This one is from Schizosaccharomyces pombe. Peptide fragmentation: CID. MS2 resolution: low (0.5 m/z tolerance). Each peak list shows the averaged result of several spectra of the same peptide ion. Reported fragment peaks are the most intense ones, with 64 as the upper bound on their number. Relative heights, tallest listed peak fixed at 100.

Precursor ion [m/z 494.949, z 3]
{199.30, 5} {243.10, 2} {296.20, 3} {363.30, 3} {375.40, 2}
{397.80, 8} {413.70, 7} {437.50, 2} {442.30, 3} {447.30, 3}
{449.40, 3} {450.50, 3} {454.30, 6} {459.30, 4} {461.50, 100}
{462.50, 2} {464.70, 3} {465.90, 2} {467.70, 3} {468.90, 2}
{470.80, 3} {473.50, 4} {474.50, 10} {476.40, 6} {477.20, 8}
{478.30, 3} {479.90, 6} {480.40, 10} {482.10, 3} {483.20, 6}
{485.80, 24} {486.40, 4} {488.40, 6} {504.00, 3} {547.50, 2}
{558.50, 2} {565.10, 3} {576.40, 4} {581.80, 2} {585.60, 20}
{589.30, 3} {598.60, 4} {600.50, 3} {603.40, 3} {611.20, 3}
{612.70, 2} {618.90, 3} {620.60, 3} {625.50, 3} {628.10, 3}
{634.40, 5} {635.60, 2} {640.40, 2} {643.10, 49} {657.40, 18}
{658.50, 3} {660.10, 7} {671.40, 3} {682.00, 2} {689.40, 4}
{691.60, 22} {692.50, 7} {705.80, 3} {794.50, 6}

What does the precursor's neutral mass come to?
1481.825 Da, obtained as 3 × (m/z − 1.00728).

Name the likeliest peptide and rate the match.
* TPDYVIHGGIGLLK, 99%

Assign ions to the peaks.
y8++ at 397.80, y13+++ at 461.50, b4 at 477.20, b4 isotope at 478.30, y11++ at 585.60, y6 at 600.50, y12++ at 643.10, y7 at 657.40, y7 isotope at 658.50, b6 at 689.40, y13++ at 691.60, y8 at 794.50

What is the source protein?
UBP9-binding protein bun107 (bun107, Q09731), residues 399 to 412.

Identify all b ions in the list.
b4 and b6.